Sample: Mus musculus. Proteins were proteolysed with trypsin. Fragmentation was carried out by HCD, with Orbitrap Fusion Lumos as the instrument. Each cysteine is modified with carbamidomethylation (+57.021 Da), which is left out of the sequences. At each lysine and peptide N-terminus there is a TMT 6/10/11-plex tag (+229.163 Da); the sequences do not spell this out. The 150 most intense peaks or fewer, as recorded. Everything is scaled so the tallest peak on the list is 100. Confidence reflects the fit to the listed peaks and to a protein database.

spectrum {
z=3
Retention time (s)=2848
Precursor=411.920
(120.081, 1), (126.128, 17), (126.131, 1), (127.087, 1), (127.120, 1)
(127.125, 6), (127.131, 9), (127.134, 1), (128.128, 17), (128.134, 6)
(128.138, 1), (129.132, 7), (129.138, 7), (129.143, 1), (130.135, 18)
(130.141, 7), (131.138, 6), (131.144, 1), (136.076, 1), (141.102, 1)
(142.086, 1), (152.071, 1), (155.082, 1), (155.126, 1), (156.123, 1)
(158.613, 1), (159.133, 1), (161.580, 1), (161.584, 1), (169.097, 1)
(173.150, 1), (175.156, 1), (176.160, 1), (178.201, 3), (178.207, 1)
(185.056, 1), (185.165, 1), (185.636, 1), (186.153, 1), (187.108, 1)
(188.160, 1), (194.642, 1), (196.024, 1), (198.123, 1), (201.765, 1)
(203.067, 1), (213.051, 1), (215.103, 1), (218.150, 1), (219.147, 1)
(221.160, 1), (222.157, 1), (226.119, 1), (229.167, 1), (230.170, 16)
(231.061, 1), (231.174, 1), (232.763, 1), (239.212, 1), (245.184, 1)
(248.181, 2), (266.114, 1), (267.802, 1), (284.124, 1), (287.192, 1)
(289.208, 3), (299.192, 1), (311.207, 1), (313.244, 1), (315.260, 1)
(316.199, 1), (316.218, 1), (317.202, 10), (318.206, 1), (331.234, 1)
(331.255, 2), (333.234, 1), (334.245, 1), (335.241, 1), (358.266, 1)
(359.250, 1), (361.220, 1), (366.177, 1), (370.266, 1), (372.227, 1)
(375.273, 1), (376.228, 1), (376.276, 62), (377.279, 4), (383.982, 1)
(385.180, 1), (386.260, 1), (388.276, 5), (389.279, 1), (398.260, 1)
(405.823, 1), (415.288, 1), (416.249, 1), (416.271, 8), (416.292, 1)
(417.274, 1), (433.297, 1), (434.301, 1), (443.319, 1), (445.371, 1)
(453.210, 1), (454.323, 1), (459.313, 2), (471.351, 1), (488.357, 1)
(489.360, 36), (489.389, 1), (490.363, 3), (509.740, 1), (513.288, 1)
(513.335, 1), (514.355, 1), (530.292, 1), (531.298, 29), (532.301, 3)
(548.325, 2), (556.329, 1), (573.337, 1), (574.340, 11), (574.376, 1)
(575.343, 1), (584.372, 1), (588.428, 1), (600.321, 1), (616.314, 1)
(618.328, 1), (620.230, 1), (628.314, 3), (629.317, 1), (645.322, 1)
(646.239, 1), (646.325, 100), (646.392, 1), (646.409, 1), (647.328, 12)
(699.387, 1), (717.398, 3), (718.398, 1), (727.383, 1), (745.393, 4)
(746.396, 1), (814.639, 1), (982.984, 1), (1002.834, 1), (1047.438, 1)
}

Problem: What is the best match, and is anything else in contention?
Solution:
1) SVDDVIK (confidence 99%)

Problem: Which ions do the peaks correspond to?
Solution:
| m/z | ion |
|---|---|
| 646.325 | b4+ |
| 376.276 | y1+ |
| 489.360 | y2+ |
| 531.298 | b3+ |
| 130.135 | tag reporter |
| 126.128 | tag reporter |
| 128.128 | tag reporter |
| 230.170 | intact tag |
| 647.328 | b4+ 13C |
| 317.202 | b1+ |
| 127.131 | tag reporter |
| 416.271 | b2+ |
| 129.132 | tag reporter |
| 130.141 | tag reporter |
| 129.138 | tag reporter |
| 131.138 | tag reporter |
| 127.125 | tag reporter |
| 128.134 | tag reporter |
| 388.276 | a2+ |
| 377.279 | y1+ 13C |
| 745.393 | b5+ |
| 628.314 | b4-H2O+ |
| 490.363 | y2+ 13C |
| 717.398 | a5+ |
| 532.301 | b3+ 13C |
| 289.208 | a1+ |
| 359.250 | y1-NH3+ |
| 187.108 | int. VD-CO |
| 398.260 | b2-H2O+ |
| 588.428 | y3+ |
| 231.061 | int. DD |
| 417.274 | b2+ 13C |
| 746.396 | b5+ 13C |
| 231.174 | intact tag 13C |
| 629.317 | b4-H2O+ 13C |
| 513.288 | b3-H2O+ |
| 727.383 | b5-H2O+ |
| 318.206 | b1+ 13C |
| 718.398 | a5+ 13C |
| 245.184 | y2++ |
| 389.279 | a2+ 13C |
| 126.131 | tag reporter |
| 128.138 | tag reporter |
| 471.351 | y2-H2O+ |
| 358.266 | y1-H2O+ |
| 203.067 | int. DD-CO |
| 131.144 | tag reporter |
| 127.134 | tag reporter |
| 618.328 | a4+ |
| 215.103 | int. VD |
| 127.120 | tag reporter |
| 129.143 | tag reporter |

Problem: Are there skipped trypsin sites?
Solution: There are none.

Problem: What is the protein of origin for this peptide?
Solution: Aldehyde dehydrogenase 1A1 (Aldh1a1, P24549), residues 413 to 419.